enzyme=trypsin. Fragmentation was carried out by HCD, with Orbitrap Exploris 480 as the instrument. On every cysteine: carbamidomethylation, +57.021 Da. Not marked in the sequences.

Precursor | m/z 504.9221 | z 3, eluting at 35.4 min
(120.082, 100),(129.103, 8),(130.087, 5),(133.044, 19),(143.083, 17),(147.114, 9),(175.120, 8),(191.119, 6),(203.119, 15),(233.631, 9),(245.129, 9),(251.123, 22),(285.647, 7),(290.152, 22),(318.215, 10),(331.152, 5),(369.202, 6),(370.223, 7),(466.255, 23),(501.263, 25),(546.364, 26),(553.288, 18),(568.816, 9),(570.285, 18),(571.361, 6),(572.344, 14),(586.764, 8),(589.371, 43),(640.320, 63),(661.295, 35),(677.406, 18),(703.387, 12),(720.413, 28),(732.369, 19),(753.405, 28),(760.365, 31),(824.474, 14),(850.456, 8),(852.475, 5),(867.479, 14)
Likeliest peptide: [Carbamyl]-RVAMCVLSSPHGR
Confidence: good, 85%
Next best: -
Formula: C61H105N23O18S2 | Calculated mass: 1511.7449 Da | Precursor error: -0.3 ppm | Intensity explained: 40% | Bond coverage: 9 of 12 | Measured neutral mass: 1511.744 Da
Ions assigned:
(120.082, 100) [unknown],(129.103, 8) [unknown],(130.087, 5) [unknown],(133.044, 19) [immonium C(cam)],(143.083, 17) [unknown],(147.114, 9) [unknown],(175.120, 8) [y1],(191.119, 6) [unknown],(203.119, 15) [unknown],(233.631, 9) [y4²⁺],(245.129, 9) [unknown],(251.123, 22) [unknown],(285.647, 7) [unknown],(290.152, 22) [unknown],(318.215, 10) [unknown],(331.152, 5) [b5²⁺],(369.202, 6) [y3],(370.223, 7) [b3],(466.255, 23) [y4],(501.263, 25) [b4],(546.364, 26) [unknown],(553.288, 18) [y5],(568.816, 9) [unknown],(570.285, 18) [unknown],(571.361, 6) [unknown],(572.344, 14) [unknown],(586.764, 8) [unknown],(589.371, 43) [unknown],(640.320, 63) [y6],(661.295, 35) [b5],(677.406, 18) [unknown],(703.387, 12) [unknown],(720.413, 28) [unknown],(732.369, 19) [a6],(753.405, 28) [y7],(760.365, 31) [b6],(824.474, 14) [unknown],(850.456, 8) [unknown],(852.475, 5) [y8],(867.479, 14) [unknown]